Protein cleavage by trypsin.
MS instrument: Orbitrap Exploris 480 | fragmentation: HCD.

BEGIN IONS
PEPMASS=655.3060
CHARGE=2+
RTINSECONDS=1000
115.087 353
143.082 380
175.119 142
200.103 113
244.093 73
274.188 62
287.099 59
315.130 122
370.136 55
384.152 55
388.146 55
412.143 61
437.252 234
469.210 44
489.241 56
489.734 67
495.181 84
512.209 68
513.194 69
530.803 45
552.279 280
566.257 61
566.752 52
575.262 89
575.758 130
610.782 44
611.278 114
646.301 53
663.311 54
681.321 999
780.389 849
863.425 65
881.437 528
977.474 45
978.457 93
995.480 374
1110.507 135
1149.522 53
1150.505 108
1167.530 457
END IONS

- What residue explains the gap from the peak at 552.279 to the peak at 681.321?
  They sit 129.042 apart, and that matches glutamate (E) (residue mass 129.043).

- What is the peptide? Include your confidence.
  {"AAGDNTVEDYVR": 0.99}

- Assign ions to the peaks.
  115.087: a2, 143.082: b2, 175.119: y1, 200.103: b3, 244.093: int(AGD), 274.188: y2, 287.099: int(GDN), 315.130: b4, 388.146: int(GDNT), 412.143: b5-NH3, 437.252: y3, 489.241: y8-H2O++, 489.734: y8-NH3++, 512.209: b6-H2O, 513.194: b6-NH3, 552.279: y4, 575.262: y10-H2O++, 575.758: y10-NH3++, 610.782: y11-H2O++, 611.278: b7-H2O, 646.301: p-H2O++, 663.311: y5-H2O, 681.321: y5, 780.389: y6, 863.425: y7-H2O, 881.437: y7, 977.474: y8-H2O, 978.457: y8-NH3, 995.480: y8, 1110.507: y9, 1149.522: y10-H2O, 1150.505: y10-NH3, 1167.530: y10

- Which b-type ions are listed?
  b2, b3 and b4.

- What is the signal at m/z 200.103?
  Peak at m/z 200.103, assigned b3: the first 3 residues (AAG), charge 1+.

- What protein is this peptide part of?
  Adenylylsulfate reductase subunit A (SAMN02745218_02689, A0A1M5D0T3, Desulfofundulus australicus), residues 68 to 79 (other genes whose proteins hold it: 2).

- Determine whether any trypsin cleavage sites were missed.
  No site was missed.